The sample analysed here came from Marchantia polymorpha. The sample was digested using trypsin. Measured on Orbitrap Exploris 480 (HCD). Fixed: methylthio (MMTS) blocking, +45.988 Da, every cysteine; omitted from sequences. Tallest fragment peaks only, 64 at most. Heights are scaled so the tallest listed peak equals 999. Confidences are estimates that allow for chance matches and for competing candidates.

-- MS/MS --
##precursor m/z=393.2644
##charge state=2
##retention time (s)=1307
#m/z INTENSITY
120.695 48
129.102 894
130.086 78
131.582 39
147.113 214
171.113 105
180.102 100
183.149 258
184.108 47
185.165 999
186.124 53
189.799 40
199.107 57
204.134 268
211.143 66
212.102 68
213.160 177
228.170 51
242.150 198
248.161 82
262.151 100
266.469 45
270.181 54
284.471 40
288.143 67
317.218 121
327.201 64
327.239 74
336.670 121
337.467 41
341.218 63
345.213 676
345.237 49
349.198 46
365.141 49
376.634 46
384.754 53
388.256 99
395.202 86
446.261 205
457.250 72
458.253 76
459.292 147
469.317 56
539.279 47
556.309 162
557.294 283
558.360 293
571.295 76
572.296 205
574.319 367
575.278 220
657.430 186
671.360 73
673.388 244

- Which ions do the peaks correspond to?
  147.113 (y1); 204.134 (y2); 317.218 (y3); 388.256 (y4); 459.292 (y5); 558.360 (y6); 657.430 (y7); 228.170 (b2); 327.239 (b3); 469.317 (b5); 129.102 (y1-18); 130.086 (y1-17); 186.124 (y2-18); 211.143 (b2-17); 384.754 (parent-17(2+)); 242.150 (internal VAA); 270.181 (internal VVA); 341.218 (internal VVAA)

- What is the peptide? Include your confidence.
  KVVAALGK
How sure: 0.99
Competing matches: -

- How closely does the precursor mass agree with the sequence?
  The error is -3.6 ppm relative to the theoretical m/z of 393.2658.

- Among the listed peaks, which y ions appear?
  y1, y2, y3, y4, y5, y6 and y7.

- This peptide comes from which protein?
  Uncharacterized protein (AXG93_763s1020, A0A176WPN1), residues 928 to 935 (shared; other genes: 1).